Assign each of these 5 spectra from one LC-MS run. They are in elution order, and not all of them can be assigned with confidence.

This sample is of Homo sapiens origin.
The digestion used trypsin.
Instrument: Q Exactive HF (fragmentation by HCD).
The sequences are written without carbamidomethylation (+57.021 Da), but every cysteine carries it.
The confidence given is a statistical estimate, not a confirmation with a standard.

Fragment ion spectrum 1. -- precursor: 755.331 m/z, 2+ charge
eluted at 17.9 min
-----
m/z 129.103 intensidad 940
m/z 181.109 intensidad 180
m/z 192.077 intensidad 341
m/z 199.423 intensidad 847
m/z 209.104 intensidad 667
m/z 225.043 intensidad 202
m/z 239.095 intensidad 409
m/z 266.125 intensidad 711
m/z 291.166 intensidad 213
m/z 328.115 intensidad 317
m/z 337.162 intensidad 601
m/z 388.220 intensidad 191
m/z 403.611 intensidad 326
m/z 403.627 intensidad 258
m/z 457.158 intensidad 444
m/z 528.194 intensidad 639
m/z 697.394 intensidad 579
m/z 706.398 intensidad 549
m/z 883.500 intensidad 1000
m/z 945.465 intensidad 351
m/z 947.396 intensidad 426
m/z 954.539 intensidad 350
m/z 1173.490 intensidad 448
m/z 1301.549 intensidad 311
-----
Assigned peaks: 181.109 a2, 209.104 b2, 266.125 b3, 291.166 y3, 337.162 b4, 528.194 PEGED internal, 947.396 y9, 1173.490 y11, 1301.549 y13
Plausible peptides:
- AHGAPEPEGEDEKSG (prob. 0.90)

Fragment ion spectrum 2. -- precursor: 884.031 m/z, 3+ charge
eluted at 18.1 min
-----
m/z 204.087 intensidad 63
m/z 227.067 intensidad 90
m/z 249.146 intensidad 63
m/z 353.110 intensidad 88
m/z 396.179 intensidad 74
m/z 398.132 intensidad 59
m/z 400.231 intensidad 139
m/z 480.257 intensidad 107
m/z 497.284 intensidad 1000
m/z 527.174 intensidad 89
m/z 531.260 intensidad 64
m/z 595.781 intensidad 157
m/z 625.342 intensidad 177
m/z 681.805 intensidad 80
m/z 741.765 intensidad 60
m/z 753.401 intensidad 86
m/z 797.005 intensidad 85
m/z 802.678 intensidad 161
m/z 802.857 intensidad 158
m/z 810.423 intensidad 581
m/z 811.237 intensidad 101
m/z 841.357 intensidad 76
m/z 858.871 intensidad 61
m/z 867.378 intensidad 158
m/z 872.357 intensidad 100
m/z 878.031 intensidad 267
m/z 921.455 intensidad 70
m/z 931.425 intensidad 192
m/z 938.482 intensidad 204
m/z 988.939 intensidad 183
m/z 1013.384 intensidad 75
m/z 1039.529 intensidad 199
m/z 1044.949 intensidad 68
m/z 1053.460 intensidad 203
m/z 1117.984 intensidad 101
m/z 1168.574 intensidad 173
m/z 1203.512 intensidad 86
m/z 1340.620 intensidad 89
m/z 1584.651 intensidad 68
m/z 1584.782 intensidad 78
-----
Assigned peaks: 227.067 b2-18, 249.146 y4(2+), 398.132 b4-18, 400.231 y3, 480.257 y4-17, 497.284 y4, 527.174 b5-18, 625.342 y5, 681.805 y12(2+), 741.765 b13(2+), 753.401 y6, 802.678 y21(3+), 802.857 y14(2+), 810.423 y7, 858.871 y15-17(2+), 867.378 y15(2+), 878.031 precursor-18(3+), 921.455 y8-17, 931.425 y16(2+), 938.482 y8, 988.939 y17(2+), 1013.384 b18(2+), 1039.529 y9, 1044.949 y18-17(2+), 1053.460 y18(2+), 1117.984 y19(2+), 1168.574 y10, 1203.512 y21(2+)
Plausible peptides:
- EDGNEEDKENQGDETQGQQPPQR with a sodium ion in place of a proton (+21.982 Da) (unlocalised) (prob. 0.90)

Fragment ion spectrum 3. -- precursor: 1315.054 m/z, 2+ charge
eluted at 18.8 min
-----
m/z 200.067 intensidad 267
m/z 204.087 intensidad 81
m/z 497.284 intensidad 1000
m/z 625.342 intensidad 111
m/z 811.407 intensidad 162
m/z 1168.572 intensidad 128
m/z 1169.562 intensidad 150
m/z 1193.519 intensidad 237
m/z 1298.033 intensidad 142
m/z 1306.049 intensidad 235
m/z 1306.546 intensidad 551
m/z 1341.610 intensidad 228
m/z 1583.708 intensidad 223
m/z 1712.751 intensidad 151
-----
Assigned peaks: 497.284 y4, 625.342 y5, 811.407 y7, 1169.562 y10, 1306.049 precursor-18(2+), 1306.546 precursor-17(2+), 1341.610 y12, 1583.708 y14, 1712.751 y15
Plausible peptides:
- EDGNEEDKENQGDETQGQ[Deamidated]QPPQR (prob. 0.75)
- EDGNEEDKENQGDETQGQQ[Deamidated]PPQR (prob. 0.05)

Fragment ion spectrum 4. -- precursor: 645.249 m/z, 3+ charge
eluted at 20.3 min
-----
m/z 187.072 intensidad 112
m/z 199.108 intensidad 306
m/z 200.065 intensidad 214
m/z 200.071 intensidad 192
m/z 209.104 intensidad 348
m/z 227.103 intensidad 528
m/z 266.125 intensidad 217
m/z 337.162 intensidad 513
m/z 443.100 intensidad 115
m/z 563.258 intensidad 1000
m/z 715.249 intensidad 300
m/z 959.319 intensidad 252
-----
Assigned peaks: 187.072 EG internal, 199.108 PE-28 internal, 209.104 b2, 227.103 PE internal, 266.125 b3, 337.162 b4, 443.100 y3, 563.258 b6, 715.249 y6, 959.319 y8
Plausible peptides:
- AHGAPEPEGEDEKSGPCS[Phospho] (prob. 0.85)

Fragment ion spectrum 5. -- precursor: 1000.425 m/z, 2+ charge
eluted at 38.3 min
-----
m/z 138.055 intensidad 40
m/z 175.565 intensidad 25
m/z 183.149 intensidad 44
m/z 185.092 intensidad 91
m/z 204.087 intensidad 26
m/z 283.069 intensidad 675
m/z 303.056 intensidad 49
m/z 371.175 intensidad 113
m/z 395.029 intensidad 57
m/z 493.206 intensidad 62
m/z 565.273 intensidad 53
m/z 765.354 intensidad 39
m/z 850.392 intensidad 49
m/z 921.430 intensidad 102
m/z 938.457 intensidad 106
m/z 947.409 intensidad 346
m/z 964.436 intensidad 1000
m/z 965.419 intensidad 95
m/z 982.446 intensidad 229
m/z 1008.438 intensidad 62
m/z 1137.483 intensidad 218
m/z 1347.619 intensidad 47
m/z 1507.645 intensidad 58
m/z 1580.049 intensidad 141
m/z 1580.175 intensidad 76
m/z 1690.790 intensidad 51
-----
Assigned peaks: 185.092 y2-98, 283.069 y2, 371.175 PLC internal, 493.206 y4, 565.273 b6, 765.354 b8, 850.392 b16-18(2+), 1008.438 b10, 1137.483 b11, 1347.619 b13, 1507.645 b14
Plausible peptides:
- AGADIHAENEEPLCPLPS[Phospho] (prob. 0.90)